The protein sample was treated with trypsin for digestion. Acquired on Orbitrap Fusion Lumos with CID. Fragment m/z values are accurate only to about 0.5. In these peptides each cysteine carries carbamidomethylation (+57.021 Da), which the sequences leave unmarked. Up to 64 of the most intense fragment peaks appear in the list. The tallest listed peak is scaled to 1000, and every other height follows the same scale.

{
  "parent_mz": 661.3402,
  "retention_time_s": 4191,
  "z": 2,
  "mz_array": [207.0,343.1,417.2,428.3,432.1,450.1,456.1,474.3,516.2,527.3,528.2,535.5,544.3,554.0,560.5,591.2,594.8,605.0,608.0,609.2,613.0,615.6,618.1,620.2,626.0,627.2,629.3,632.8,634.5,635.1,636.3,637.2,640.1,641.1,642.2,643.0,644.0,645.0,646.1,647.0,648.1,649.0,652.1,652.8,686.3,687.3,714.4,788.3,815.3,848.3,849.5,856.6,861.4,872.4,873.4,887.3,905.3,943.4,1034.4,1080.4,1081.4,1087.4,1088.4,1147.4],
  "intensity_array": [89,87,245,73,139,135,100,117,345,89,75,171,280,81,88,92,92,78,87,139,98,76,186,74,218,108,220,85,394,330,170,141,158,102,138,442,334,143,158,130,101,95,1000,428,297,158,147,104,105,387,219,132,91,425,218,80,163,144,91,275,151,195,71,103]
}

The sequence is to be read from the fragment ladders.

Precursor (2+) at m/z 661.3402: neutral mass 1320.666 Da.

We read the y series from the C-terminus, starting from water plus a proton (19.018):
y ion 417.2: +398.2 = an open gap
y ion 516.2: +99.0 = V
y ion 629.3: +113.1 = L/I
y ion 686.3: +57.0 = G
y ion 815.3: +129.0 = E
y ion 872.4: +57.1 = G
y ion 943.4: +71.0 = A
y ion 1087.4: +144.0 = a gap consistent with G + S
Last y -> MH+ (whole peptide): 234.3 = a gap consistent with A + Y, or F + S, or H + P, or M(+15.99) + S

Beginning at a proton (1.007), read the b ions from the N-terminus:
b ion 450.1: +449.1 = an open gap
b ion 905.3: +455.2 = an open gap
b ion 1034.4: +129.1 = E
b ion 1147.4: +113.0 = L/I
MH+ - H2O - last b ion: 156.3 = R

Reading, N- to C-terminus: <gap 234.3><gap 144.0>AGEGLVELR (unresolved stretches are given as masses). L stands for leucine or isoleucine, which have the same mass.

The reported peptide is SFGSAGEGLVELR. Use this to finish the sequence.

234.3 Da is SF, whose residues add up to 234.100.
144.0 Da is GS, whose residues add up to 144.053.
The whole peptide comes to 1320.667 Da, against 1320.666 measured.

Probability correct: 99%
Marked peaks:
417.2 → y3 +ELR
516.2 → y4 +V
629.3 → y5 +L
686.3 → y6 +G
815.3 → y7 +E
872.4 → y8 +G
943.4 → y9 +A
1087.4 → y11 +GS
544.3 → y11 2+
450.1 → b5
905.3 → b10
1034.4 → b11 +E
1147.4 → b12 +L
432.1 → b5-H2O
788.3 → b9-H2O
887.3 → b10-H2O
207.0 → a2
618.1 → b7-H2O or y12 2+
652.1 → precursor-H2O 2+
687.3 → y6 isotope
873.4 → y8 isotope
1088.4 → y11 isotope